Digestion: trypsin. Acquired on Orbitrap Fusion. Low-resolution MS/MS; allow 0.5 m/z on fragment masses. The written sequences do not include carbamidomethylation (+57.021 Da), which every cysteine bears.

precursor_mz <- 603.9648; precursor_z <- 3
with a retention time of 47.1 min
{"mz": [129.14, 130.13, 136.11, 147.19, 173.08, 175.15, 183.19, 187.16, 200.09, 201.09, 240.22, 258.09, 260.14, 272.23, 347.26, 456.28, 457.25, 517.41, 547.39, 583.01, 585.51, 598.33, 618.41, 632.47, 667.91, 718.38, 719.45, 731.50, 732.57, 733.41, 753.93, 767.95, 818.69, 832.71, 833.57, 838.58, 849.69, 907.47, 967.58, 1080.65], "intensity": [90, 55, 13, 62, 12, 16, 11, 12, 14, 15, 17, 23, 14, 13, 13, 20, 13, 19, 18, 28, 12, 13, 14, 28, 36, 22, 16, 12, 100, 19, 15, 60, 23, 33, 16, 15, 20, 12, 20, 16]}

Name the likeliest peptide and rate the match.
ARLDRYEEMVAEAEK, 99%

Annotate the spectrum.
{"y1-H2O": 129.14, "imm. Y": 136.11, "y1": 147.19, "a2": 200.09, "y3": 347.26, "b4": 456.28, "b8(2+)": 517.41, "y5": 547.39, "b9(2+)": 583.01, "precursor-H2O(3+)": 598.33, "b10(2+)": 632.47, "b11(2+)": 667.91, "b12(2+)": 732.57, "b13(2+)": 767.95, "b14(2+)": 832.71}

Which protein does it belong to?
Energy-dependent translational throttle protein EttA (ettA, I7FI28), residues 285 to 299.

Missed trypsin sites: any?
The missed-cleavage count is 2, with no cut after R2 and R5.